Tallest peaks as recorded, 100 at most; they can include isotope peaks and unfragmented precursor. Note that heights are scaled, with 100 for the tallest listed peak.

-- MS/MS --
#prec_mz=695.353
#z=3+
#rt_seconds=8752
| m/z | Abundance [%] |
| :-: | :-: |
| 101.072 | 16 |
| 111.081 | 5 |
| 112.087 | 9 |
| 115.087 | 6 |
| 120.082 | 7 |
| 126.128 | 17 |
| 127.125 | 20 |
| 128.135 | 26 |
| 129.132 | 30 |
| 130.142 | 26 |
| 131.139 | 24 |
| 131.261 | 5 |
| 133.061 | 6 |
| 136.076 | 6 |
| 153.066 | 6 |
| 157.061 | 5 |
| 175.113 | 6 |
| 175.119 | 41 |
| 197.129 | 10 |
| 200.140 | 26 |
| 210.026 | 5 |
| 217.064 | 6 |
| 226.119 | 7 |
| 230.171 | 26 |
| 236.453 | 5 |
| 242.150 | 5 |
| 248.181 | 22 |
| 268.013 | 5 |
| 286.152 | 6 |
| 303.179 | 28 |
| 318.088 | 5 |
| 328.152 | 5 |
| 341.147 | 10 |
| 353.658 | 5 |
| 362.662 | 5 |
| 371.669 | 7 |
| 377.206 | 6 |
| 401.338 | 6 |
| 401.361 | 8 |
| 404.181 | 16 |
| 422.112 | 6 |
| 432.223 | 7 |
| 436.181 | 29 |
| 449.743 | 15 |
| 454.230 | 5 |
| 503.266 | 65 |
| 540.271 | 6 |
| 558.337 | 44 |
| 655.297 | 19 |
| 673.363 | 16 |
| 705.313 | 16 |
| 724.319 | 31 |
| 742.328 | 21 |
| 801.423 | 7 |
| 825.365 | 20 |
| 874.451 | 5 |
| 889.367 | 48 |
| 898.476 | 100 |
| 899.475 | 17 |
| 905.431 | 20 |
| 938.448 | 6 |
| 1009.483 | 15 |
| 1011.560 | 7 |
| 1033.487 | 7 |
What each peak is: 101.072 [imm(Q)]; 112.087 [imm(R-17)]; 126.128 [tag reporter]; 127.125 [tag reporter]; 128.135 [tag reporter]; 129.132 [tag reporter]; 130.142 [tag reporter]; 131.139 [tag reporter]; 136.076 [imm(Y)]; 175.119 [y1]; 226.119 [PQ internal]; 230.171 [whole tag]; 242.150 [LQ internal]; 341.147 [PQD internal]; 377.206 [b1]; 449.743 [y8^2]; 454.230 [LPQD internal]; 540.271 [b2]; 558.337 [y5]; 655.297 [b3]; 673.363 [y6]; 724.319 [b4-18]; 742.328 [b4]; 801.423 [y7]; 825.365 [b5-64]; 889.367 [b5]; 898.476 [y8]; 899.475 [y8+i]; 938.448 [b6-64]; 1009.483 [b7-64]; 1011.560 [y9]
Suggested sequence: [TMT6plex]-M[Oxidation]YDSM[Oxidation]LALPQDLQAAR, 99%
Chemical formula: C86[13C]4H147N22[15N]O29S2 | Explained intensity: 64% | Cleavages seen: 11 of 15 | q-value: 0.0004 | Organism: Mus musculus | Precursor neutral mass: 2083.037 Da | Order taken from the database: L6-A7, L12-A15

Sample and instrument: The sample is from Mus musculus. The sample: material: pancreatic islets; extract: acyl-RAC palmitoylated protein enrichment. The proteins were cleaved with trypsin. The peptides were measured on Q Exactive HF.